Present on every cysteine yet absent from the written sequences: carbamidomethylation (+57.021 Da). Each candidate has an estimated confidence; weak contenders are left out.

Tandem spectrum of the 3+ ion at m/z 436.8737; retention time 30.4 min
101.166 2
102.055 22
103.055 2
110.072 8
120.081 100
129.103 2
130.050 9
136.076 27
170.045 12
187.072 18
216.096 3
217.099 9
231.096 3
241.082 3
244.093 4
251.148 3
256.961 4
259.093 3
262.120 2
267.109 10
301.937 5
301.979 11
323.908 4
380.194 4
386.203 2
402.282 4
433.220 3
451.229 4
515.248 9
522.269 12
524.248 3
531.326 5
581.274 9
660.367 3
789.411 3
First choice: FNEEEEEVRK (secure)
PTMs: none | Molecular formula: C55H85N15O22 | Error: -0.1 ppm | Explained intensity: 55% | Backbone bonds with an ion: 6 of 9 | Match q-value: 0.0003 | Observed mass: 1307.599 Da | Order not fixed by the main ion series: V8-K10
Identified fragments: 402.282 -> y3 +VRK, 531.326 -> y4 +E, 660.367 -> y5 +E, 789.411 -> y6 +E, 524.248 -> y8++ +EE, 581.274 -> y9++ +N, 262.120 -> b2 +FN, 129.103 -> y1-H2O, 386.203 -> y6-H2O++, 515.248 -> y8-H2O++, 216.096 -> internal NE-CO, 231.096 -> internal EE-CO, 241.082 -> internal EE-H2O, 244.093 -> internal NE, 259.093 -> internal EE, 102.055 -> E immonium, 120.081 -> F immonium

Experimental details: The biological material was derived from Arabidopsis thaliana. Atlas of the proteome and phosphoproteome of 30 tissues of Arabidopsis thaliana Col-0, with protein complex profiling by size-exclusion chromatography in leaf, flower and root, and a seed protein chase experiment with cycloheximide or MG132 over 8 to 24 h. Each sample was deeply fractionated offline, so runs are fractions of samples. Tissues homogenized, trypsin digested; full proteome fractionated by hydrophilic strong anion exchange (24 fractions), phosphopeptides IMAC-enriched and basic RP fractionated; native SEC (Superose 6, 80 fractions); DDA on Q Exactive HF. Recorded for this sample: strain: Columbia-0; genotype: wild type. For digestion, trypsin was used. Measured on Q Exactive HF (HCD).